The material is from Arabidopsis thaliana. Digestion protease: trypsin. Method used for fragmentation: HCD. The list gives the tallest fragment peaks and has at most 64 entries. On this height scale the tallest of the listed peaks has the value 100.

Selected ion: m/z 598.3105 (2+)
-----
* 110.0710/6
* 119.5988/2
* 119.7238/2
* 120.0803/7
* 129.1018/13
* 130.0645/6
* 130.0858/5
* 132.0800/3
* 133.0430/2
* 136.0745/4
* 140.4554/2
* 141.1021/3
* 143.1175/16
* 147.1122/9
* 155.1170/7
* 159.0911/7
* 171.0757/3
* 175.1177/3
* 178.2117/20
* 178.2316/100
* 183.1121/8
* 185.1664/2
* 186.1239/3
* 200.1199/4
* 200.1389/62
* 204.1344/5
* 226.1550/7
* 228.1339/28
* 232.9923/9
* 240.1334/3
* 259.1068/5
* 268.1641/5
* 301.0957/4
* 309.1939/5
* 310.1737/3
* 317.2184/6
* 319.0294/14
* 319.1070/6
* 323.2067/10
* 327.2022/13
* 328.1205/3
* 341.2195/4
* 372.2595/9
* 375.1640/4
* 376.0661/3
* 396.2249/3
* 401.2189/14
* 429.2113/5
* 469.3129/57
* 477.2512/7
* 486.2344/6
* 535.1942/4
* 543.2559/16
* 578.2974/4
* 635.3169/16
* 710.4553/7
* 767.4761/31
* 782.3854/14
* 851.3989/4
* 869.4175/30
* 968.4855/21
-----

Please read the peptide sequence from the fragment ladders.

In neutral form, the 2+ precursor at m/z 598.3105 has a mass of 1194.606 Da.

Series: y; read from: C-terminus; start: water plus a proton (19.018):
y1 147.1122: +128.0944 = K
y2 204.1344: +57.0222 = G
y3 317.2184: +113.0840 = L/I
y4 477.2512: +160.0328 = C(+57.02)
y5 578.2974: +101.0462 = T
y6 635.3169: +57.0195 = G
y7 782.3854: +147.0685 = F
y8 869.4175: +87.0321 = S
y9 968.4855: +99.0680 = V
Difference between MH+ and the last y ion: 227.13 = a mass that would fit A + R, or L/I + N, or Q + V

b series from the N-terminal end, starting value H+ (1.007):
b2 228.1339: +227.1266 = a mass that would fit A + R, or L/I + N, or Q + V
b3 327.2022: +99.0683 = V

Combined: [227.1266 Da]VSFGTC[Carbamidomethyl]LGK. These steps give only the mass of each gap. L stands for leucine or isoleucine, which have the same mass.

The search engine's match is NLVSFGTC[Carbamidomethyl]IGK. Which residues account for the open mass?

227.1266 Da is NL, whose residues add up to 227.127.
The peptide's calculated mass is 1194.607 Da.

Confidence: very strong
Annotation: a2+ (200.1389), y8+ (869.4175), b2+ (228.1339), y9+ (968.4855), y6+ (635.3169), y7+ (782.3854), b3+ (327.2022), y1-H2O+ (129.1018), y1+ (147.1122), y4+ (477.2512), F immonium (120.0803), y3+ (317.2184), internal GTC[Carbamidomethyl] (319.1070), y2+ (204.1344), y1-NH3+ (130.0858), b3-H2O+ (309.1939), y5+ (578.2974), y8-H2O+ (851.3989), internal GTC[Carbamidomethyl]-H2O (301.0957), b3-NH3+ (310.1737), b4-H2O+ (396.2249), y2-H2O+ (186.1239), C(cam) immonium (133.0430)